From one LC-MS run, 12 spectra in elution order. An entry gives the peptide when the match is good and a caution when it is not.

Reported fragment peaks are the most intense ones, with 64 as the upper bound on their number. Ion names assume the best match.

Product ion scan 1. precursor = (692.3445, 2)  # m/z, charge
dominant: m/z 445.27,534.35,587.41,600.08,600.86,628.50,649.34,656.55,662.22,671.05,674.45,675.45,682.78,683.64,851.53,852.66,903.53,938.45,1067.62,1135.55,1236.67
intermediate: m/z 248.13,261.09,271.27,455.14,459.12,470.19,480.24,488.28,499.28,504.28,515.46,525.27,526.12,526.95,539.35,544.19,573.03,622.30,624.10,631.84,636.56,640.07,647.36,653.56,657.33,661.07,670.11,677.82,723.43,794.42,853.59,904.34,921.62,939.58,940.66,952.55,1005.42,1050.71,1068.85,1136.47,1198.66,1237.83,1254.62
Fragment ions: 248.13 -> y2 +TK, 480.24 -> y4 +TM, 723.43 -> y6 +SR, 794.42 -> y7 +A, 851.53 -> y8 +G, 938.45 -> y9 +S, 1067.62 -> y10 +E, 534.35 -> y10++, 1198.66 -> y11 +M, 600.08 -> y11++, 656.55 -> y12++ +I, 445.27 -> b4, 903.53 -> b9, 1135.55 -> b11 +TM, 1236.67 -> b12 +T, 504.28 -> a5, 682.78 -> precursor-H2O++, 852.66 -> y8 13C, 904.34 -> b9 13C, 939.58 -> y9 13C, 1136.47 -> b11 13C, 1237.83 -> b12 13C
Sequences that fit: {"AIMESGASRTMTK at M+1": "99%"}
Mods: none; Backbone bonds with an ion: 10 of 12; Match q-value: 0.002

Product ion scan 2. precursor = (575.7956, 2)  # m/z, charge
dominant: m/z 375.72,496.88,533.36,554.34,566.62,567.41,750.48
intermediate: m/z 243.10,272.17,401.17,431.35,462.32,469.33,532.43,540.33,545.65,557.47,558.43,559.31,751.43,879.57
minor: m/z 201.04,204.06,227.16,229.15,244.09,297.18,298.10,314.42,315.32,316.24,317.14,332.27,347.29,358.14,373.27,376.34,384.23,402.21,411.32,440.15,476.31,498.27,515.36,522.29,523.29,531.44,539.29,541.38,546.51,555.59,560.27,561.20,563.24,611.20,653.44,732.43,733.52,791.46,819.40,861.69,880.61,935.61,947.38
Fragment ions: 204.06 -> y2 +GK, 332.27 -> y3 +Q, 469.33 -> y4 +H, 540.33 -> y5 +A, 653.44 -> y6 +I, 750.48 -> y7 +P, 375.72 -> y7++, 879.57 -> y8 +E, 496.88 -> y9++ +I, 272.17 -> b2 +[+43.0058]-DI, 401.17 -> b3 +E, 498.27 -> b4 +P, 611.20 -> b5 +I, 819.40 -> b7 +AH, 947.38 -> b8 +Q, 523.29 -> y5-NH3, 732.43 -> y7-H2O, 431.35 -> y8-H2O++, 566.62 -> precursor-H2O++, 402.21 -> b3 13C, 541.38 -> y5 13C, 751.43 -> y7 13C, 880.61 -> y8 13C
Sequences that fit: {"[+43.0058]-DIEPIAHQGK": "85%"}
Mods: carbamylation on the N-terminus; Backbone bonds with an ion: 8 of 9; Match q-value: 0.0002

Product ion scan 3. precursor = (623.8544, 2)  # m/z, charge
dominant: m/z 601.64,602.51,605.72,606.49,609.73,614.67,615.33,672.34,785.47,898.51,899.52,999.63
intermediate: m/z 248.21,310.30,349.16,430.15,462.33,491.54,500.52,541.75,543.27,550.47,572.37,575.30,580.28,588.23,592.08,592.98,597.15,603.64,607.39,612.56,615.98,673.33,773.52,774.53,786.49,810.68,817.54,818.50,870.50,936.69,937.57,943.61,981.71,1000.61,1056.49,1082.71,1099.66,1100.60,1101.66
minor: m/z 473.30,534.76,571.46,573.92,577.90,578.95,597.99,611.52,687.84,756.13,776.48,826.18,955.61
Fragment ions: 248.21 -> y2 +TK, 349.16 -> y3 +T, 462.33 -> y4 +I, 575.30 -> y5 +L, 817.54 -> y7 +IE, 430.15 -> b3 +[+57.0215]-RTD, 543.27 -> b4 +I, 672.34 -> b5 +E, 785.47 -> b6 +L, 898.51 -> b7 +I, 999.63 -> b8 +T, 500.52 -> b8++, 1100.60 -> b9 +T, 1082.71 -> b9-H2O, 870.50 -> a7, 614.67 -> precursor-H2O++, 673.33 -> b5 13C, 786.49 -> b6 13C, 899.52 -> b7 13C, 1000.61 -> b8 13C, 1101.66 -> b9 13C
Sequences that fit: {"[+57.0215]-RTDIELITTK": "45%", "RTD[+57.0215]IELITTK": "10%"}
Positional isomers that this scan does not fully resolve.

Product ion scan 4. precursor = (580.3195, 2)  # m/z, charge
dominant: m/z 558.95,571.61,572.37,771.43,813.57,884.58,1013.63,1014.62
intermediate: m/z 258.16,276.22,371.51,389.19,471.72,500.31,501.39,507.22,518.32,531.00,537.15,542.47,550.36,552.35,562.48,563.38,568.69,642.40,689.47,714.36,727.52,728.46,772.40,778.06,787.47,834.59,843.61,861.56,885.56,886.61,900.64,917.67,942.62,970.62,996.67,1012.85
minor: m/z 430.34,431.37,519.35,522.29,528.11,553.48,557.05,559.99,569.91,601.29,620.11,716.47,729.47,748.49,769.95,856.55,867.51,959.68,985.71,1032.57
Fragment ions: 276.22 -> y2 +EK, 389.19 -> y3 +I, 518.32 -> y4 +E, 748.49 -> y6 +TE, 861.56 -> y7 +L, 642.40 -> b5, 771.43 -> b6 +E, 884.58 -> b7 +I, 1013.63 -> b8 +E, 258.16 -> y2-H2O, 501.39 -> y4-NH3, 867.51 -> b7-NH3, 856.55 -> a7, 571.61 -> precursor-H2O++, 519.35 -> y4 13C, 772.40 -> b6 13C, 885.56 -> b7 13C, 1014.62 -> b8 13C
Sequences that fit: {"[+43.0058]-VRLTEEIEK": "70%"}

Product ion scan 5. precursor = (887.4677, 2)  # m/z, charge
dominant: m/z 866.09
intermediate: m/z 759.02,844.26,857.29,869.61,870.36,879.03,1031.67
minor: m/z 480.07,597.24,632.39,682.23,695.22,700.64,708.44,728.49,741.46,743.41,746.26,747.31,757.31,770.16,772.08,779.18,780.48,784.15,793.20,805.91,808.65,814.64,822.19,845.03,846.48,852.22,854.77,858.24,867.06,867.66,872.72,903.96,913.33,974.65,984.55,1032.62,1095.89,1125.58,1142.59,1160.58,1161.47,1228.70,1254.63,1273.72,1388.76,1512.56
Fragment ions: 632.39 -> y5, 747.31 -> y6 +D, 846.48 -> y7 +V, 1031.67 -> y9 +GK, 1160.58 -> y10 +E, 1388.76 -> y12 +DL, 759.02 -> y13++ +K, 743.41 -> b6, 1125.58 -> b10-NH3, 1032.62 -> y9 13C, 1161.47 -> y10 13C
Sequences that fit: {"[+43.0058]-TLKDLEGKVDEEQVK": "85%", "TLK[+43.0058]DLEGKVDEEQVK": "5%"}
Positional isomers that this scan does not fully resolve.
Mods: carbamylation on the N-terminus; Backbone bonds with an ion: 7 of 14

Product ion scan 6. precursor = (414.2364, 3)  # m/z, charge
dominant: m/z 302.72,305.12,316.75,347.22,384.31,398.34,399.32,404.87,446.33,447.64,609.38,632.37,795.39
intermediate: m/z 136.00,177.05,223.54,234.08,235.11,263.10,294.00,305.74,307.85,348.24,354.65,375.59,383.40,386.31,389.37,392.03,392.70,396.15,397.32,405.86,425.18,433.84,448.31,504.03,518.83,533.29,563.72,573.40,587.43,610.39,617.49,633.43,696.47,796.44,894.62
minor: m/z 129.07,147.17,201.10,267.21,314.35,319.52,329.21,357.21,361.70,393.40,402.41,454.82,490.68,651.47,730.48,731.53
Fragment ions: none made
Sequences that fit: unidentified

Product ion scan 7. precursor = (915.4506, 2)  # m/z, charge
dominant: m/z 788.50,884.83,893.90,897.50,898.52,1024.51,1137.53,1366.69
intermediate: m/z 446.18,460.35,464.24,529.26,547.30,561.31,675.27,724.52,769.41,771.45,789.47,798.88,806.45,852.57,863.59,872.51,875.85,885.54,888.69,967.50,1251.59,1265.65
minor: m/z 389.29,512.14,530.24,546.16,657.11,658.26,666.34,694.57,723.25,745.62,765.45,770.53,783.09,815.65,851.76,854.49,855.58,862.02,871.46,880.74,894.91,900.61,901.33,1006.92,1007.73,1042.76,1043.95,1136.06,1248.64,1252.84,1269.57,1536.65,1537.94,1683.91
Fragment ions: 389.29 -> y3 +LEK, 460.35 -> y4 +A, 561.31 -> y5 +T, 724.52 -> y6 +Y, 852.57 -> y7 +Q, 967.50 -> y8 +D, 1024.51 -> y9 +G, 1137.53 -> y10 +L, 1265.65 -> y11 +Q, 1366.69 -> y12 +T, 1537.94 -> y13 +K[+43.0058], 464.24 -> b3 +EYK[+43.0058], 806.45 -> b6 +TQL, 863.59 -> b7 +G, 1269.57 -> b10 +DQY, 1248.64 -> y11-NH3, 446.18 -> b3-H2O, 547.30 -> b4-H2O, 675.27 -> b5-H2O, 788.50 -> b6-H2O, 1251.59 -> b10-H2O
Sequences that fit: {"EYK[+43.0058]TQLGDQYTALEK": "90%"}
Mods: carbamylation on K3; Backbone bonds with an ion: 11 of 14; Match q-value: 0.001

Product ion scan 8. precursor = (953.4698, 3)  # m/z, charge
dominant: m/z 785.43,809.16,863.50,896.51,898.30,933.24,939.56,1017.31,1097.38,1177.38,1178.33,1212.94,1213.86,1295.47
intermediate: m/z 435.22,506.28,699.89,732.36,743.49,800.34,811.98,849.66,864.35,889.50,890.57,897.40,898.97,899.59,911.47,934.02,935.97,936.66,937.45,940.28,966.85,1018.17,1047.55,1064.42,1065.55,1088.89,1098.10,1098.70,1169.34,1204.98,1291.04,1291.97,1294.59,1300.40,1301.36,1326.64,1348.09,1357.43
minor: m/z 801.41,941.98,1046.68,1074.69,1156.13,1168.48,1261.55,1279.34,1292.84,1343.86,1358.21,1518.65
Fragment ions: 1074.69 -> y9, 699.89 -> y13++, 743.49 -> y14++ +S, 800.34 -> y15++ +L, 849.66 -> y16++ +V, 898.30 -> y17++ +P, 966.85 -> y18++ +H, 1017.31 -> y19++ +T, 1097.38 -> y20++ +C[+57.0215], 1177.38 -> y21++ +C[+57.0215], 785.43 -> y21+++, 1212.94 -> y22++ +A, 1294.59 -> y23++ +Y, 863.50 -> y23+++, 1343.86 -> y24++ +V, 896.51 -> y24+++, 435.22 -> b3 +[+43.0058]-EVY, 506.28 -> b4 +A, 1064.42 -> b8, 1300.40 -> b23++
Sequences that fit: {"[+43.0058]-EVYAC[+57.0215]C[+57.0215]THPVLSGPAVERINNSTIK": "85%"}
Mods: carbamylation on the N-terminus, carbamidomethylation on C5 and carbamidomethylation on C6; Backbone bonds with an ion: 14 of 24; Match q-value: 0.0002

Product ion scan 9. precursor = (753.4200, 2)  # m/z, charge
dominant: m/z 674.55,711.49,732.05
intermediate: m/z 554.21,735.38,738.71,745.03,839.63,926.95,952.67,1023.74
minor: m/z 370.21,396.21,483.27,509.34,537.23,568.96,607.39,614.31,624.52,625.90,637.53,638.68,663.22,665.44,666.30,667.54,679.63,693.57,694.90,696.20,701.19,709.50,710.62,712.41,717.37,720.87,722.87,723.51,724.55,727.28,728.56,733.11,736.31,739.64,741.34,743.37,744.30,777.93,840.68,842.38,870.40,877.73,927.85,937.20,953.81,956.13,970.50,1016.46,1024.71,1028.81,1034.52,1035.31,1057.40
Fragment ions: 711.49 -> y6, 839.63 -> y7 +K, 952.67 -> y8 +I, 1023.74 -> y9 +A, 568.96 -> y10++ +L, 674.55 -> y12++ +PN, 370.21 -> b3 +[+43.0058]-DPN, 483.27 -> b4 +L, 554.21 -> b5 +A, 537.23 -> b5-NH3, 712.41 -> y6 13C, 840.68 -> y7 13C, 953.81 -> y8 13C, 1024.71 -> y9 13C
Sequences that fit: {"[+43.0058]-DPNLAIKPPQLEK": "85%"}
Mods: carbamylation on the N-terminus; Backbone bonds with an ion: 6 of 12; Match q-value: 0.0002

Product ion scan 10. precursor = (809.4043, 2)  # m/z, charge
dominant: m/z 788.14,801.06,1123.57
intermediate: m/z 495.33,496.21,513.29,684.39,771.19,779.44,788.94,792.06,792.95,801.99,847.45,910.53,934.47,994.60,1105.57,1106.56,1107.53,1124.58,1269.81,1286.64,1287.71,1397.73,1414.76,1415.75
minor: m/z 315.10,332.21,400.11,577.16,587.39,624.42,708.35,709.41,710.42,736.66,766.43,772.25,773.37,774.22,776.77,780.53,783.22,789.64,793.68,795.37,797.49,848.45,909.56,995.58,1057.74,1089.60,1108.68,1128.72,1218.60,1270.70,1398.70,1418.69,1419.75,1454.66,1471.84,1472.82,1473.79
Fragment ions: 332.21 -> y3 +QGK, 624.42 -> y5 +EY, 934.47 -> y7 +YF, 1218.60 -> y10 +IGN, 1418.69 -> y12 +SL, 400.11 -> b3 +[+43.0058]-RSL, 513.29 -> b4 +I, 684.39 -> b6 +GN, 847.45 -> b7 +Y, 994.60 -> b8 +F, 1123.57 -> b9 +E, 1286.64 -> b10 +Y, 1414.76 -> b11 +Q, 1471.84 -> b12 +G, 315.10 -> y3-NH3, 1106.56 -> b9-NH3, 1397.73 -> b11-NH3, 1454.66 -> b12-NH3, 495.33 -> y4 or b4-H2O, 1105.57 -> y9 or b9-H2O, 848.45 -> b7 13C, 995.58 -> b8 13C, 1107.53 -> b9-NH3 13C, 1124.58 -> b9 13C, 1287.71 -> b10 13C, 1398.70 -> b11-NH3 13C, 1415.75 -> b11 13C, 1419.75 -> y12 13C
Sequences that fit: {"[+43.0058]-RSLIGNYFEYQGK": "85%"}
Mods: carbamylation on the N-terminus; Backbone bonds with an ion: 10 of 12; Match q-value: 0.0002

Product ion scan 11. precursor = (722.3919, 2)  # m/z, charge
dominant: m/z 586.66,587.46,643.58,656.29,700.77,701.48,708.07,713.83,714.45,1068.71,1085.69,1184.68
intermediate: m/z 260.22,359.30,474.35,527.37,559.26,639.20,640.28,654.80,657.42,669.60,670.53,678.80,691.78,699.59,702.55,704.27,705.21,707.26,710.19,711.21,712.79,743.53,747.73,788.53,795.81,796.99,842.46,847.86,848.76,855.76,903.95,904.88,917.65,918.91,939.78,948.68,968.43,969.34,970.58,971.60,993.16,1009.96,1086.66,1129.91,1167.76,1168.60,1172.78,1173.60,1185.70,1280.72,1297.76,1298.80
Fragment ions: 260.22 -> y2 +LK, 359.30 -> y3 +V, 474.35 -> y4 +D, 701.48 -> y6 +VQ, 788.53 -> y7 +S, 917.65 -> y8 +E, 643.58 -> y11++ +RLV, 527.37 -> b4, 656.29 -> b5 +E, 743.53 -> b6 +S, 842.46 -> b7 +V, 970.58 -> b8 +Q, 1085.69 -> b9 +D, 1184.68 -> b10 +V, 1297.76 -> b11 +L, 1280.72 -> b11-NH3, 713.83 -> precursor-H2O++, 657.42 -> b5 13C, 702.55 -> y6 13C, 971.60 -> b8 13C, 1086.66 -> b9 13C, 1185.70 -> b10 13C, 1298.80 -> b11 13C
Sequences that fit: {"[+43.0058]-DRLVESVQDVLK": "75%"}

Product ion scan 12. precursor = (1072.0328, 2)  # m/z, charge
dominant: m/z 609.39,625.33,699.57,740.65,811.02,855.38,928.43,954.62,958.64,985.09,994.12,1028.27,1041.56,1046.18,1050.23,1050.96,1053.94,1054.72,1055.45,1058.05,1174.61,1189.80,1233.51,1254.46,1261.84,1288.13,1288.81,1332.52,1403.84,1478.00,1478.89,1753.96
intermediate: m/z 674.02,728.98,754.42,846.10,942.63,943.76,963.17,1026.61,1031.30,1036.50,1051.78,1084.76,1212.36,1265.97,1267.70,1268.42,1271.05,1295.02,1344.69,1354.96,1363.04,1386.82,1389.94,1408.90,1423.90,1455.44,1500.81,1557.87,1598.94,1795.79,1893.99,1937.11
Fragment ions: 625.33 -> y5, 754.42 -> y6 +E, 954.62 -> y8 +VT, 1174.61 -> y10 +GY, 1403.84 -> y12 +DN, 958.64 -> y17++, 994.12 -> y18++ +A, 740.65 -> b7, 1026.61 -> b10 +DNG, 1189.80 -> b11 +Y, 1389.94 -> b13 +VT, 1386.82 -> y12-NH3, 609.39 -> b6-H2O, 1500.81 -> b14-H2O, 855.38 -> y7 or b8, 1288.81 -> y11 or b12
Sequences that fit: {"[+43.0058]-LAGQTLIDNGYVTEDYISK": "85%"}
Mods: carbamylation on the N-terminus; Backbone bonds with an ion: 8 of 18; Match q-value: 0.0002

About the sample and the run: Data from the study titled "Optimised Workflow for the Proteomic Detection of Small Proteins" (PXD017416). The sample was obtained from Bacillus subtilis subsp. subtilis str. 168. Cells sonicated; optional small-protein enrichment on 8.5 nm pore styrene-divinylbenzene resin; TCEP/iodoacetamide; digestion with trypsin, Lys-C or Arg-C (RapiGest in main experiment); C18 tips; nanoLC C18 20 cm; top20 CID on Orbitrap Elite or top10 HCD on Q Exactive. Experimental condition: strain: 168 trp+; material: cells; extract: Lys-C digest; method: LTQ Orbitrap Elite, CID. The digest was prepared with trypsin. Fragmented using CID. Fragment tolerance: 0.5 m/z.